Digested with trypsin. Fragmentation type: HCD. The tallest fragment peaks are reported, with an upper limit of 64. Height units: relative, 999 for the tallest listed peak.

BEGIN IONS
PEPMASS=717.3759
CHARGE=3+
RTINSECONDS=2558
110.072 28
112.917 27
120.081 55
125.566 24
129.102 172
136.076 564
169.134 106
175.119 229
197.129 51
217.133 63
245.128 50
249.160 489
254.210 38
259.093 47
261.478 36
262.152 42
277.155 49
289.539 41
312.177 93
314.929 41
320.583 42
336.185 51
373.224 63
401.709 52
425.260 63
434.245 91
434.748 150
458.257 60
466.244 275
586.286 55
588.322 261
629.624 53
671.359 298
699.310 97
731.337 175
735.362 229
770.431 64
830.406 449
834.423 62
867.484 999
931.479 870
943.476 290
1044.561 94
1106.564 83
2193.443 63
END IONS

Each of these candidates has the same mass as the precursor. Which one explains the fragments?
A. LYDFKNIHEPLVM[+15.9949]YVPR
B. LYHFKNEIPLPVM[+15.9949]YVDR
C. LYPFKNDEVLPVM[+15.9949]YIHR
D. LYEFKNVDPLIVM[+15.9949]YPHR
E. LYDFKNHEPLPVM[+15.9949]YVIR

C

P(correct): 99%
Assigned peaks: 175.119 -> y1; 312.177 -> y2; 425.260 -> y3; 588.322 -> y4; 735.362 -> y5; 834.423 -> y6; 931.479 -> y7; 466.244 -> y7++; 1044.561 -> y8; 277.155 -> b2; 1106.564 -> b9; 671.359 -> y5-CH4SO; 770.431 -> y6-CH4SO; 867.484 -> y7-CH4SO; 434.245 -> y7-CH4SO++; 249.160 -> a2; 169.134 -> internal PV-CO; 197.129 -> internal PV; 217.133 -> internal PF-CO; 245.128 -> internal PF; 373.224 -> internal PFK; 731.337 -> internal PFKNDE; 110.072 -> imm H; 120.081 -> imm F; 136.076 -> imm Y